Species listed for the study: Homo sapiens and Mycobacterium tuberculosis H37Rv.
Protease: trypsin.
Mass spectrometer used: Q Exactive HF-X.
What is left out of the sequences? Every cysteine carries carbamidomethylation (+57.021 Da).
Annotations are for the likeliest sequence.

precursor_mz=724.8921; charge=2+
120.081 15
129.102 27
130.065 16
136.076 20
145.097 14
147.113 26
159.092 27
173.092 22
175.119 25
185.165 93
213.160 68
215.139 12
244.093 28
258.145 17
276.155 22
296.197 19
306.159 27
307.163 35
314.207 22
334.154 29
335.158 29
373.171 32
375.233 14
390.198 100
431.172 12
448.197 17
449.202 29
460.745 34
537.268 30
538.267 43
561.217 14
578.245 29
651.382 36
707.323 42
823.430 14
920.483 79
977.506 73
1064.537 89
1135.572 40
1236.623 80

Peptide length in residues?
Residue count: 14.

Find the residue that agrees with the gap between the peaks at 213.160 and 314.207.
The gap comes to 101.047. The residue that fits is threonine (T), residue mass 101.048.

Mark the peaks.
136.076: Y immonium; 145.097: internal TA-CO; 173.092: internal TA; 175.119: y1; 185.165: a2; 213.160: b2; 215.139: internal IT; 296.197: b3-H2O; 314.207: b3; 375.233: y3; 449.202: internal GDLY; 460.745: y8++; 651.382: y5; 823.430: y7; 920.483: y8; 977.506: y9; 1064.537: y10; 1135.572: y11; 1236.623: y12

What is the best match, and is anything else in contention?
VITASGPGDLYTVR (secure, 99%)

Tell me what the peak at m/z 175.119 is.
m/z 175.119, ion y1, the last residue (R), charge 1+.